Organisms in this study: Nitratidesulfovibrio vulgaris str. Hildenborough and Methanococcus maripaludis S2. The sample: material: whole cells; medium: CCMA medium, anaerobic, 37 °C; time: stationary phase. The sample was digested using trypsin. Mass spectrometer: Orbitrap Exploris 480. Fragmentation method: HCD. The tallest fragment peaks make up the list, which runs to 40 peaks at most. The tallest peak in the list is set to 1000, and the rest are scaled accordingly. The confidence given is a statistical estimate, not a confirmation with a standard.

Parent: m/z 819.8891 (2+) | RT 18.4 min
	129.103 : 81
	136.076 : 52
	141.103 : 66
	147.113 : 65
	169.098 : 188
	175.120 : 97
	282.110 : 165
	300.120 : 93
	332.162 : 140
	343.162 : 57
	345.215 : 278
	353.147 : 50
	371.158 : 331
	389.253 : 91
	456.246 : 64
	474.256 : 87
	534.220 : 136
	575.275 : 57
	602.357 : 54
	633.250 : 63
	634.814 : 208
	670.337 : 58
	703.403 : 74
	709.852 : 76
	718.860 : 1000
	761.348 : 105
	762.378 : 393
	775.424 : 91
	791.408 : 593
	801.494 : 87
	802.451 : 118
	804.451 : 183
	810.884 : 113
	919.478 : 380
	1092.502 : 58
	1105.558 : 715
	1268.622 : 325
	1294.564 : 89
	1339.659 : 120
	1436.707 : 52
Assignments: y1 = 147.11 | y3 = 345.22 | y4 = 474.26 | y5 = 602.36 | y6 = 703.40 | y7 = 804.45 | y8 = 919.48 | y9 = 1105.56 | y10 = 1268.62 | y10 2+ = 634.81 | y11 = 1339.66 | y11 2+ = 670.34 | y12 = 1436.71 | y12 2+ = 718.86 | y13 2+ = 762.38 | b3 = 300.12 | b4 = 371.16 | b5 = 534.22 | b11 = 1294.56 | y1-H2O = 129.10 | y4-H2O = 456.25 | y12-H2O 2+ = 709.85 | b3-H2O = 282.11 | b4-H2O = 353.15 | a4 = 343.16 | p-H2O 2+ = 810.88 | int(PA-CO) = 141.10 | int(PA) = 169.10 | int(PAY) = 332.16 | imm Y = 136.08
ID: DSPAYWDTTKEPTK (confidence 0.99)
Theoretical neutral mass: 1637.7573 Da | Precursor error: +3.9 ppm | Share of listed intensity explained: 81% | Order taken from the database: P12-T13